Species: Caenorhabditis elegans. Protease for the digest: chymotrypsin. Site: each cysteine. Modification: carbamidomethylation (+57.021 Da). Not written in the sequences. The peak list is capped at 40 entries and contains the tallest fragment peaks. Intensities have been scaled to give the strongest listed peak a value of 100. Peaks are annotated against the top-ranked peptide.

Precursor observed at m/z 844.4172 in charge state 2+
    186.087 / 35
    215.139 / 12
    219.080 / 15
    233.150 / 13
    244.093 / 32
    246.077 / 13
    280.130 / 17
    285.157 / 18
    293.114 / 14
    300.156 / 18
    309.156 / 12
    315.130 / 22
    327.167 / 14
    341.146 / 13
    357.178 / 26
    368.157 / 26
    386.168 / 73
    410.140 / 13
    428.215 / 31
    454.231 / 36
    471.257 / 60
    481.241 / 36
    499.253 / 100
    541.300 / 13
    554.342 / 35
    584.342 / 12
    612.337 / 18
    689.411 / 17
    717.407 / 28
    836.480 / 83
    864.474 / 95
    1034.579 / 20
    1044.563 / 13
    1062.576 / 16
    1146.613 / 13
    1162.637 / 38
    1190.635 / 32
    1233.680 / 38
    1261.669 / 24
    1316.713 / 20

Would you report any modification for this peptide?
Yes, the peptide is modified: oxidation on M12.

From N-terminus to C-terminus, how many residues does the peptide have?
14 residues in total.

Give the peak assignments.
b2 = 186.087, y2 = 280.130, b3 = 285.157, int(PTQ-H2O) = 309.156, int(PTQ) = 327.167, y3-NH3 = 410.140, b5 = 554.342, a6 = 689.411, b6 = 717.407, a7 = 836.480, b7 = 864.474, a9 = 1034.579, b9-H2O = 1044.563, b9 = 1062.576, a10 = 1162.637, b10 = 1190.635, a11 = 1233.680, b11 = 1261.669

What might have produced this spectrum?
#1 ANVIRYFPTQAM[+15.9949]NF, probability 0.99

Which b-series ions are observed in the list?
b2, b3, b5, b6, b7, b9, b10 and b11.

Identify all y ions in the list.
y2.

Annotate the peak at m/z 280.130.
m/z 280.130 represents y2, namely the last 2 residues (NF), charge 1+.